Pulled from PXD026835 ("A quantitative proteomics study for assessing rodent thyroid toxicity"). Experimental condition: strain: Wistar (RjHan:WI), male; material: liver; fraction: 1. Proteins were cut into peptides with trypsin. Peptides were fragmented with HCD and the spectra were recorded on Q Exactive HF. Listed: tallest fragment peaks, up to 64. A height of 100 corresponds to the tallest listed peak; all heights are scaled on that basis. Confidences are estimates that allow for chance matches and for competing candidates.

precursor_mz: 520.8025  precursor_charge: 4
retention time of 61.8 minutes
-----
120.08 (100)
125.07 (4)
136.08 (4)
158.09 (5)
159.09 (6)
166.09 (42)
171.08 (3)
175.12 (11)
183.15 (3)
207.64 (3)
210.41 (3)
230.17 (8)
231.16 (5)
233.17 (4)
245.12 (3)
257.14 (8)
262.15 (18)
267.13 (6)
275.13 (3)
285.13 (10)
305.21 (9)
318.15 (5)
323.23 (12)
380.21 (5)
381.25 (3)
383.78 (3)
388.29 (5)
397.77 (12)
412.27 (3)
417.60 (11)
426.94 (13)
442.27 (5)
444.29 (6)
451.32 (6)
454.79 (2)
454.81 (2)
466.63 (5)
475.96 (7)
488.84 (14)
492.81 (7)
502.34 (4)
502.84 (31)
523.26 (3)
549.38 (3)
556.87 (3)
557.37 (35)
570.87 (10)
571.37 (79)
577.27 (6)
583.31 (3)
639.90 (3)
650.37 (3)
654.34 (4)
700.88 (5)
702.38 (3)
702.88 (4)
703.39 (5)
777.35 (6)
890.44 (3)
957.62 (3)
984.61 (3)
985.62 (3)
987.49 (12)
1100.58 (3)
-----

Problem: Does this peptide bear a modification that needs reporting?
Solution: Yes; a TMTpro tag on the N-terminus and a TMTpro tag on K2.

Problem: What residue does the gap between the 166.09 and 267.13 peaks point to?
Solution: The match is threonine (T): gap 101.04, residue mass 101.05.

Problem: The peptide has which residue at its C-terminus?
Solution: Residue: phenylalanine (F).

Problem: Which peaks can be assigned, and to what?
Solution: 120.08 imm F, 571.37 b5^2, 166.09 y1, 502.84 b4^2, 426.94 b6^3, 397.77 b2^2, 285.13 HF internal, 305.21 intact tag, 257.14 HF-CO internal, 475.96 b7^3, 267.13 y2, 381.25 b5^3, 639.90 b6^2, 275.13 HH internal

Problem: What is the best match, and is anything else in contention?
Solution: (+304.21)-GK(+304.21)PIHHFISTSTF, firm, 98%

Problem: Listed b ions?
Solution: b2, b4, b5, b6 and b7.

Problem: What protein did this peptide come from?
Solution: Alcohol dehydrogenase 1 (Adh1, P06757), residues 136 to 148; the same sequence is also encoded elsewhere (other genes: 3).